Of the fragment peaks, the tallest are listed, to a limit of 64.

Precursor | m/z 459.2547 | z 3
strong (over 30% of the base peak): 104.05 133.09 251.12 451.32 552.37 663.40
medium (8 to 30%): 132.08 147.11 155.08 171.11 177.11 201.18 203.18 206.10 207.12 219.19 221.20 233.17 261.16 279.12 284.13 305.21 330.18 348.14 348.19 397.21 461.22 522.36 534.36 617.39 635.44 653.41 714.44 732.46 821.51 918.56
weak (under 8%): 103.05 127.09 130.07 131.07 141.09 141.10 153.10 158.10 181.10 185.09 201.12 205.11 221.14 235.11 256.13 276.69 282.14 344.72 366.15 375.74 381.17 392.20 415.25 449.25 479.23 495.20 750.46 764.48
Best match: MFLSFPTTK(+304.21) [99%]
Explained intensity: 39%
Backbone bonds with an ion: 7 of 8
Order not shown by the fragments: M1-F2
Marked peaks: [(251.12, "a2"), (451.32, "y1"), (552.37, "y2"), (104.05, "M immonium"), (330.18, "int(FLS-H2O)"), (279.12, "b2"), (732.46, "y4-H2O"), (653.41, "y3"), (534.36, "y2-H2O"), (348.19, "int(FLS)"), (461.22, "b4-H2O"), (305.21, "cleaved tag"), (750.46, "y4"), (392.20, "b3"), (375.74, "y4^2"), (479.23, "b4"), (276.69, "y2^2")]

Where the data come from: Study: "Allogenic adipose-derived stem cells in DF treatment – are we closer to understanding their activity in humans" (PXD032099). organism=Homo sapiens. Conditions of this sample: material: wound scraping; clinical group: neuropathic diabetic foot ulcer. The protease here was trypsin. Spectra were acquired on Q Exactive. These are deconvoluted peaks, so an ion of higher charge, the precursor included, can appear at its 1+ m/z.